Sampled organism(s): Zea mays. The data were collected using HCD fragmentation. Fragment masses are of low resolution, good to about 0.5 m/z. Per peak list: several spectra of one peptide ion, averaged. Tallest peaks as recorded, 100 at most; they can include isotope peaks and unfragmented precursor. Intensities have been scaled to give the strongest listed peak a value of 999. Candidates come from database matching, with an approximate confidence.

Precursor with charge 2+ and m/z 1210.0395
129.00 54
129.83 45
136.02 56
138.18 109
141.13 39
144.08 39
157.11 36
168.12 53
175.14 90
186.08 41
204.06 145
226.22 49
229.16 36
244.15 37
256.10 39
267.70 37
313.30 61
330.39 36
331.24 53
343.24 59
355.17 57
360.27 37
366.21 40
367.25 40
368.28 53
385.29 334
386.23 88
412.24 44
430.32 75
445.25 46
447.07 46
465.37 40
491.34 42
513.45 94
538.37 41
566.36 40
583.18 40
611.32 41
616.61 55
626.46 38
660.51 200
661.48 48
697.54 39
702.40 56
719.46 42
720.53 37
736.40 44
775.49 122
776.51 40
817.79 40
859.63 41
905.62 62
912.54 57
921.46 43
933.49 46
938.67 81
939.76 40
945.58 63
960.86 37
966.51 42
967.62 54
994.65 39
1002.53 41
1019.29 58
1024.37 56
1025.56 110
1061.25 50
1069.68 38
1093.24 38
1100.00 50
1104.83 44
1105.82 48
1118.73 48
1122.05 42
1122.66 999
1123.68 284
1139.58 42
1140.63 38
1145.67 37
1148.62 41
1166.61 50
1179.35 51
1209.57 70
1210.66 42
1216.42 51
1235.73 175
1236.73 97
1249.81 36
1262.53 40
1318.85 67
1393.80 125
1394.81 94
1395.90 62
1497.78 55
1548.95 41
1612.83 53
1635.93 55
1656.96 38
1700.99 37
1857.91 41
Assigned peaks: 175.14 -> b2 or y1 | 244.15 -> b3-H2O | 331.24 -> b4-H2O | 368.28 -> y3-NH3 | 385.29 -> y3 | 386.23 -> y3 iso1 | 430.32 -> b5-H2O | 513.45 -> y4 | 660.51 -> y5 | 661.48 -> y5 iso1 | 702.40 -> b8-H2O | 775.49 -> y6 | 776.51 -> y6 iso1 | 938.67 -> y7 | 939.76 -> y7 iso1 | 1025.56 -> y8 | 1122.66 -> y9 | 1123.68 -> y9 iso1 | 1235.73 -> y10 | 1236.73 -> y10 iso1 | 1497.78 -> y12 | 1612.83 -> y13 | 1857.91 -> y16
Proposed peptide: SSSSVNGTSDDM(ox)LPSYDFQPIR (very strong, 99%)
Chemical formula: C101H155N27O40S
Share of listed intensity explained: 46%
Backbone bonds with an ion: 11 of 21
Order not shown by the fragments: S1-N6, G7-S9, D11-M12, P20-R22